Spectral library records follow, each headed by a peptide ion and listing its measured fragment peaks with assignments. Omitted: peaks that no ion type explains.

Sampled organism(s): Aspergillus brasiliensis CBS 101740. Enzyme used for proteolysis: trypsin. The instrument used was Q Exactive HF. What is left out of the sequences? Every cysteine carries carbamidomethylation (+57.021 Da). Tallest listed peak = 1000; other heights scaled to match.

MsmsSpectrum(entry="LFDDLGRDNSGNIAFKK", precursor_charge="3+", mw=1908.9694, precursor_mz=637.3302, mz=np.array([147.113, 233.164, 261.158, 275.208, 276.170, 378.129, 422.275, 493.311, 653.844, 710.389, 710.890, 767.908, 777.448, 816.403, 816.895, 817.410, 825.418, 890.445, 898.950]), abundance=np.array([124, 1000, 154, 305, 225, 115, 112, 208, 178, 292, 325, 265, 67, 112, 130, 156, 992, 114, 534]), label=["y1", "a2", "b2", "y2", "FK internal", "FDD internal", "y3", "y4", "y12(2+)", "y13(2+)", "y13(2+) iso1", "y14(2+)", "y7", "y15-18(2+)", "y15-17(2+)", "b7", "y15(2+)", "y16-17(2+)", "y16(2+)"])
Assignment confidence: 99%

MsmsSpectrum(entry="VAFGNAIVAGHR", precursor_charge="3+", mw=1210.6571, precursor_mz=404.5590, mz=np.array([86.097, 120.081, 143.118, 171.112, 175.119, 369.199, 419.239, 440.234, 539.306, 652.376]), abundance=np.array([647, 1000, 290, 187, 382, 263, 160, 238, 575, 135]), label=["immonium L/I", "immonium F", "a2", "b2", "y1", "y3", "y8(2+)", "y4", "y5", "y6"])
Assignment confidence: 99%